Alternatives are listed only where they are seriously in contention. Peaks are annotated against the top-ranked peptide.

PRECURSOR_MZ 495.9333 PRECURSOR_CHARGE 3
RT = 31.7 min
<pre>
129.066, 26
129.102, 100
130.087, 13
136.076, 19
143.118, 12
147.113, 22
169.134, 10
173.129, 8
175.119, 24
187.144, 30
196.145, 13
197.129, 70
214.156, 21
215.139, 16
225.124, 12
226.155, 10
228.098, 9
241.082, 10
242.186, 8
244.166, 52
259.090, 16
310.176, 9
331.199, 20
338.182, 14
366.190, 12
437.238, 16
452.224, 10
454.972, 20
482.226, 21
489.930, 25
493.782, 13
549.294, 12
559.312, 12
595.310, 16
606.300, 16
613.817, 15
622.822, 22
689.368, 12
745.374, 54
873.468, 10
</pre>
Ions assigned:
* 147.113 = y1
* 244.166 = y2
* 331.199 = y3
* 559.312 = y5
* 745.374 = y7
* 873.468 = y8
* 437.238 = y8++
* 493.782 = y9++
* 622.822 = y11++
* 129.102 = y1-H2O
* 130.087 = y1-NH3
* 226.155 = y2-H2O
* 549.294 = y10-H2O++
* 613.817 = y11-H2O++
* 225.124 = b2-NH3
* 482.226 = b4-H2O
* 595.310 = b5-H2O
* 214.156 = a2
* 489.930 = parent-H2O+++
* 242.186 = internal-LK
Best hit: QIEELKGQ[Deamidated]EVSPK (strong)
Calculated mass: 1484.7722 Da | Error: +3.9 ppm | Intensity explained: 57% | Backbone bonds with an ion: 8 of 12 | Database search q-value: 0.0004 | Source protein: Ubiquitin carboxyl-terminal hydrolase isozyme L1 (UCHL1, P09936)

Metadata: This one is from Homo sapiens. Recorded for this sample: material: lens fiber cells; extract: urea-insoluble fraction; lens region: inner nucleus. Proteins were subjected to digestion with trypsin. These are HCD spectra acquired on Q Exactive.